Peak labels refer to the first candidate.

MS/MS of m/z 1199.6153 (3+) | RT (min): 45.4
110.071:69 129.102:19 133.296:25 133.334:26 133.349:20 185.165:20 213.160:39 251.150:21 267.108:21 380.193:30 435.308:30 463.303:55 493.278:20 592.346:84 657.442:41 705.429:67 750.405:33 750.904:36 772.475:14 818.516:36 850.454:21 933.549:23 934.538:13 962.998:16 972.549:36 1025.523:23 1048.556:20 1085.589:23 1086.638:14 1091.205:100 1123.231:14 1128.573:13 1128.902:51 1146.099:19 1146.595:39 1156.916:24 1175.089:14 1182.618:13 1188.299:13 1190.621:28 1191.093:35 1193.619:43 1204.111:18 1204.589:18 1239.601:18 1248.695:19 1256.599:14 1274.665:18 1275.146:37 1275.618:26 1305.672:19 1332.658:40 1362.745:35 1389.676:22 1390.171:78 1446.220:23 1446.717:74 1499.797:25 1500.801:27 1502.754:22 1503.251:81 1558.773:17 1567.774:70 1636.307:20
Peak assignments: no assignments
Plausible peptides: none found
Measured neutral mass: 3595.824 Da

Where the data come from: This sample is of Akkermansia muciniphila ATCC BAA-835 origin. Experimental condition: strain: MucT (ATCC BAA-835); material: cells; medium: basal medium; treatment: vehicle control; time: 21 h. Proteins were digested with trypsin. Mass spectrometer: Orbitrap Exploris 480. Fragmentation method: HCD.